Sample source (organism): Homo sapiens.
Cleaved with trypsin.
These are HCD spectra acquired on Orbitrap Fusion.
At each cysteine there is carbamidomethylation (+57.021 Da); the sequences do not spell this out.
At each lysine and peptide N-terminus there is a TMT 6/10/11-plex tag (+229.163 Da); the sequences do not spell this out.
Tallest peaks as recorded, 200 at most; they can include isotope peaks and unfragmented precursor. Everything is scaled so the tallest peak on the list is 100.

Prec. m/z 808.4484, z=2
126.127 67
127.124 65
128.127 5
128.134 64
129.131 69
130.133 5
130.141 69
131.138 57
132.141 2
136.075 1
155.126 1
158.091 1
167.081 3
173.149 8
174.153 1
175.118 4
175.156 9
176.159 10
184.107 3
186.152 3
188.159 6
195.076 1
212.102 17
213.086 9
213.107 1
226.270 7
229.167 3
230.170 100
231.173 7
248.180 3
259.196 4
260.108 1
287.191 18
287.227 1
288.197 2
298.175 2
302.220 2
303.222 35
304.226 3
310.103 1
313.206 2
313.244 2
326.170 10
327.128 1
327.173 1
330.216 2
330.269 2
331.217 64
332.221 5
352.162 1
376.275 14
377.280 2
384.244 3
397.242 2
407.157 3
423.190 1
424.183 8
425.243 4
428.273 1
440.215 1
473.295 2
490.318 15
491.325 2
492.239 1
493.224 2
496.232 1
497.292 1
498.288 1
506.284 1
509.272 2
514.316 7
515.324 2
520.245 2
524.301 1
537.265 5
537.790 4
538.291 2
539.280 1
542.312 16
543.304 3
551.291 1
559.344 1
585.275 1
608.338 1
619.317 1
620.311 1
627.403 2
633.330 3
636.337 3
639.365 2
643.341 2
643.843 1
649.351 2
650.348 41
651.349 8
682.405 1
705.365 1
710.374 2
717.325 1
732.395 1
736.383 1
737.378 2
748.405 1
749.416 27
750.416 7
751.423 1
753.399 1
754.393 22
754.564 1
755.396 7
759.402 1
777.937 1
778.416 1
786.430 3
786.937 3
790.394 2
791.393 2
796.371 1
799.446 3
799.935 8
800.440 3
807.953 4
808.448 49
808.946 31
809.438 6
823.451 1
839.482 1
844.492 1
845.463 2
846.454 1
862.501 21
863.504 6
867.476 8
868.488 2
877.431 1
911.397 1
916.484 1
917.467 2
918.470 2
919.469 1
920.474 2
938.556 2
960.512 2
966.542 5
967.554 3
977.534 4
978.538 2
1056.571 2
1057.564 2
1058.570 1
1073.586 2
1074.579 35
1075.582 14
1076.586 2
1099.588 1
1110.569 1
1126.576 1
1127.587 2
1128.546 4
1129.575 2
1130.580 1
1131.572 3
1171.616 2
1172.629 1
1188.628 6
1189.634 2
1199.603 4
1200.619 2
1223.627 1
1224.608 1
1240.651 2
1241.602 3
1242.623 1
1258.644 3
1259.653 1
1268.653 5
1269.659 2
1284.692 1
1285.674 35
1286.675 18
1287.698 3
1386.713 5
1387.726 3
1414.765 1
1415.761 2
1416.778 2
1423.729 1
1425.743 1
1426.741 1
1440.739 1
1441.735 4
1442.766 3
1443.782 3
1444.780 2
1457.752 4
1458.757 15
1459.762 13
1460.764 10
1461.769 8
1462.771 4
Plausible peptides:
- TPNPDIVCNK, probability 0.99
Mods: only the fixed ones; Formula: C64[13C]8H120N16[15N]2O21S; Calculated monoisotopic mass: 1614.8805 Da; Explained intensity: 78%; Cleavages seen: 9 of 9; Protein's organism: Homo sapiens
Ion assignments:
ion	m/z
reporter ion	126.13
reporter ion	127.12
reporter ion	128.13
reporter ion	128.13
reporter ion	129.13
reporter ion	130.13
reporter ion	130.14
reporter ion	131.14
reporter ion iso1	132.14
int(PN-CO)	184.11
int(PN)	212.10
int(PD)	213.09
int(PN) iso1	213.11
cleaved tag	230.17
cleaved tag iso1	231.17
int(VC)	260.11
a1+	303.22
a1+ iso1	304.23
int(PDI)	326.17
int(NPD)	327.13
int(PDI) iso1	327.17
b1+	331.22
b1+ iso1	332.22
y1+	376.28
y1+ iso1	377.28
int(PNPD)	424.18
b2+	428.27
int(NPDI)	440.22
y2-NH3+	473.30
y2+	490.32
y2+ iso1	491.33
a3+	514.32
a3+ iso1	515.32
b3-H2O+	524.30
int(PNPDI)	537.27
y7++	537.79
y7++ iso1	538.29
b3+	542.31
int(PNPDIV)	636.34
b4+	639.37
y9++	643.34
y9++ iso1	643.84
y3+	650.35
y3+ iso1	651.35
y4-NH3+	732.40
b5-H2O+	736.38
y4+	749.42
y4+ iso1	750.42
y4+ iso2	751.42
b5+	754.39
b5+ iso1	755.40
precursor-H2O++	799.45
precursor-NH3++	799.94
precursor-NH3++ iso1	800.44
precursor++	808.45
precursor++ iso1	808.95
a6+	839.48
y5+	862.50
y5+ iso1	863.50
b6+	867.48
b7+	966.54
b7+ iso1	967.55
y6+	977.53
y6+ iso1	978.54
y7-H2O+	1056.57
y7+	1074.58
y7+ iso1	1075.58
y7+ iso2	1076.59
b8+	1126.58
y8+	1188.63
y8+ iso1	1189.63
y9-NH3+	1268.65
y9-NH3+ iso1	1269.66
y9+	1285.67
y9+ iso1	1286.68